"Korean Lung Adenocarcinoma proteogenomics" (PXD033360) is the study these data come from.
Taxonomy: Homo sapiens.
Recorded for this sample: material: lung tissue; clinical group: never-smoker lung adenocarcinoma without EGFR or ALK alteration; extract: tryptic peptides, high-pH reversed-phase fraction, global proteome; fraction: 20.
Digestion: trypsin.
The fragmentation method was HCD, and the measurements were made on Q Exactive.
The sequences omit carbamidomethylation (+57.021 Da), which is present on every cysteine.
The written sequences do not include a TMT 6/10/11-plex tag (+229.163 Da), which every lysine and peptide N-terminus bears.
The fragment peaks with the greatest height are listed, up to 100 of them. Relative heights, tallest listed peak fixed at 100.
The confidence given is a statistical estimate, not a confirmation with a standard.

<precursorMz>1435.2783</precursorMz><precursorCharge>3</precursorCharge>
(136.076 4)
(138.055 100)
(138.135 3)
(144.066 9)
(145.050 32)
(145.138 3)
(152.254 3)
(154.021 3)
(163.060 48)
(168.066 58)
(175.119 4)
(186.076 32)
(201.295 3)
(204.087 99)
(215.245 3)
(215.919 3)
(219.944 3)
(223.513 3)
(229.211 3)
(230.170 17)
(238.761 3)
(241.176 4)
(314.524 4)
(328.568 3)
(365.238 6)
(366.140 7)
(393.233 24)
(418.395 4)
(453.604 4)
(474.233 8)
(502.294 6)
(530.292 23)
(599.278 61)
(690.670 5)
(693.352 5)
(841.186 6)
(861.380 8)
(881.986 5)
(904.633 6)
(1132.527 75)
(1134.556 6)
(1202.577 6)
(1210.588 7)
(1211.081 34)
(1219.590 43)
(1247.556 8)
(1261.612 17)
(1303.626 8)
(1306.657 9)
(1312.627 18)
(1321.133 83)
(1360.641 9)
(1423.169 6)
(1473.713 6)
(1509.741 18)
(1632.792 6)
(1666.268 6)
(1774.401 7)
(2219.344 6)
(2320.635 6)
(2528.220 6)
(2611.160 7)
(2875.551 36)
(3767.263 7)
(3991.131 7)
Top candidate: YHYN[Glycan:HexNAc2Hex9]GTLLDGTLFDSSYSR selected as M+1
Reliability: high, 90%
Mods: an N-glycan of composition HexNAc2Hex9 on N4; Calculated mass: 4301.8095 Da; Backbone bonds with an ion: 10 of 18; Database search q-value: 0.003; Measured neutral mass: 4302.813 Da (M+1 peak); Order not shown by the fragments: N4-T6, G10-L12, F13-D14, S15-S18
Identified fragments: 136.076 Y immonium, 138.055 HexNAc fragment oxonium, 144.066 HexNAc fragment oxonium, 168.066 HexNAc-2H2O oxonium, 175.119 y1, 186.076 HexNAc-H2O oxonium, 204.087 HexNAc oxonium, 230.170 tag ion, 365.238 a1, 366.140 HexHexNAc oxonium, 393.233 b1, 474.233 b6-H2O(2+), 502.294 a2, 530.292 b2, 599.278 y5, 693.352 b3, 861.380 y7, 1132.527 y10, 1219.590 Y0(2+), 1247.556 y11, 1306.657 b9, 1321.133 Y1(2+), 1360.641 y12, 1473.713 y13